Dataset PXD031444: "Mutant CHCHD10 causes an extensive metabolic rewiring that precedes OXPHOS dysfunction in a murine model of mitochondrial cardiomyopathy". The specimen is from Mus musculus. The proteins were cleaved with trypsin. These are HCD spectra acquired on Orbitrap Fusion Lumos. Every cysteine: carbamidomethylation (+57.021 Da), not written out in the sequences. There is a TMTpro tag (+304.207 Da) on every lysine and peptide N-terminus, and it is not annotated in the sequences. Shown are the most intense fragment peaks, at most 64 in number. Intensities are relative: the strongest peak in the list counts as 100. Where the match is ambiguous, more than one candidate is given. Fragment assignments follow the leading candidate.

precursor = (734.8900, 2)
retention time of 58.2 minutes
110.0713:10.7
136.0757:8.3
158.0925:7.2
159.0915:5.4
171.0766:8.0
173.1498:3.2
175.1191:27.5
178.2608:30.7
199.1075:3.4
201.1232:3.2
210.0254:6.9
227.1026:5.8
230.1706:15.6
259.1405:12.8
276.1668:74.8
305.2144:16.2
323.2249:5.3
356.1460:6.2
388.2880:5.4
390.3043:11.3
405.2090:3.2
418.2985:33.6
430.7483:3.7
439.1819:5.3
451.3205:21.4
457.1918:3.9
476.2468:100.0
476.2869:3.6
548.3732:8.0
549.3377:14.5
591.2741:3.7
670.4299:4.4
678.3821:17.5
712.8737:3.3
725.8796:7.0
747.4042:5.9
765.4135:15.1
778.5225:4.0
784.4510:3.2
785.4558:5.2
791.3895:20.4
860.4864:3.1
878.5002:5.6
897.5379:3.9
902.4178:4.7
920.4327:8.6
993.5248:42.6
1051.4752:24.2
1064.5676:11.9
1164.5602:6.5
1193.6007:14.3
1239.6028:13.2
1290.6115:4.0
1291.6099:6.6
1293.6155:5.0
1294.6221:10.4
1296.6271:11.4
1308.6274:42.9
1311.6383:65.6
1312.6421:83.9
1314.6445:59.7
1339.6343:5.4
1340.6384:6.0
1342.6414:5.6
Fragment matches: 175.1191 (y1 +R) | 276.1668 (y2 +T) | 405.2090 (y3 +E) | 476.2468 (y4 +A) | 591.2741 (y5 +D) | 791.3895 (y7 +SL) | 920.4327 (y8 +E) | 1051.4752 (y9 +M) | 418.2985 (b1 +L) | 549.3377 (b2 +M) | 678.3821 (b3 +E) | 765.4135 (b4 +S) | 878.5002 (b5 +L) | 993.5248 (b6 +D) | 1064.5676 (b7 +A) | 1193.6007 (b8 +E) | 158.0925 (y1-NH3) | 259.1405 (y2-NH3) | 902.4178 (y8-H2O) | 747.4042 (b4-H2O) | 860.4864 (b5-H2O) | 390.3043 (a1) | 725.8796 (prec-H2O^2) | 201.1232 (internal-SL) | 305.2144 (intact tag)
Candidates:
  LMESLDAETR: 99%
PTMs: only the fixed ones
Formula: C55[13C]7H106N14[15N]2O22S
Calculated monoisotopic mass: 1467.7564 Da
Observed mass: 1467.765 Da
Order taken from the database: none